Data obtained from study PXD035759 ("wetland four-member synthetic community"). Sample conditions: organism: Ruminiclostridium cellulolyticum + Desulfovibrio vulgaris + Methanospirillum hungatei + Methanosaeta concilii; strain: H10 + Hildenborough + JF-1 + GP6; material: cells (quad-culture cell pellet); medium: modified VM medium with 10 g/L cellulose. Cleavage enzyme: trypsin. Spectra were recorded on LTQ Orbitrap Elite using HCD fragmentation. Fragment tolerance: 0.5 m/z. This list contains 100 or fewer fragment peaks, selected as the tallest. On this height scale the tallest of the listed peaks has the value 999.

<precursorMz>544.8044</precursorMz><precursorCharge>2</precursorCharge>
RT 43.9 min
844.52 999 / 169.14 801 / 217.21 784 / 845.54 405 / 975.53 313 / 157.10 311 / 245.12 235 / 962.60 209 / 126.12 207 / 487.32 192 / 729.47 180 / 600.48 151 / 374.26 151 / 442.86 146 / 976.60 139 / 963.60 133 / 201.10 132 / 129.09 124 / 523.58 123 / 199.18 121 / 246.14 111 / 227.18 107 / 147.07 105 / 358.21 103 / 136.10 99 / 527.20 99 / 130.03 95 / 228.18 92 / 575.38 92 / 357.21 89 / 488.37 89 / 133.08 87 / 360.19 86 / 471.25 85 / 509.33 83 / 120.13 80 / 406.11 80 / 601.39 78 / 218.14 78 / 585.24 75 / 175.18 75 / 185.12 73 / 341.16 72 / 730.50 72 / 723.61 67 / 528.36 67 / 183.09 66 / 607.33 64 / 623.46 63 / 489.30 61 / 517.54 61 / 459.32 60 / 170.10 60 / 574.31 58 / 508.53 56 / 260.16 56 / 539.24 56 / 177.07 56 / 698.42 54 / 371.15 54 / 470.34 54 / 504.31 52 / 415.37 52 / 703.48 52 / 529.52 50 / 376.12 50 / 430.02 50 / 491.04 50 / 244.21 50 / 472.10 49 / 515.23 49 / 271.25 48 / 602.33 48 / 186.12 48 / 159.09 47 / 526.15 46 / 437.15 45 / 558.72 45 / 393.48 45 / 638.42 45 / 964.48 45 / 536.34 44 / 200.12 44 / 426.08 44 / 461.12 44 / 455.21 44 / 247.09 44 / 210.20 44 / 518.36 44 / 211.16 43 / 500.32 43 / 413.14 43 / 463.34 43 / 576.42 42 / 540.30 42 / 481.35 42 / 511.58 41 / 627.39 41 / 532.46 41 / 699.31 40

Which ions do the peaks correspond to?
147.07 [y1 +K]; 260.16 [y2 +I]; 374.26 [y3 +N]; 487.32 [y4 +L]; 600.48 [y5 +L]; 729.47 [y6 +E]; 844.52 [y7 +D]; 975.53 [y8 +M]; 245.12 [b2 +LM]; 360.19 [b3 +D]; 602.33 [b5 +EL]; 129.09 [y1-H2O]; 357.21 [y3-NH3]; 470.34 [y4-NH3]; 227.18 [b2-H2O]; 471.25 [b4-H2O]; 217.21 [a2]; 574.31 [a5]; 601.39 [y5 iso1]; 730.50 [y6 iso1]; 845.54 [y7 iso1]; 976.60 [y8 iso1]

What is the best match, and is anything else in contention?
LMDELLNIK (confident)

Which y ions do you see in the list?
y1, y2, y3, y4, y5, y6, y7 and y8.

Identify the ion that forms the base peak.
The identity of the m/z 844.52 peak is y7: the last 7 residues (DELLNIK), charge 1+.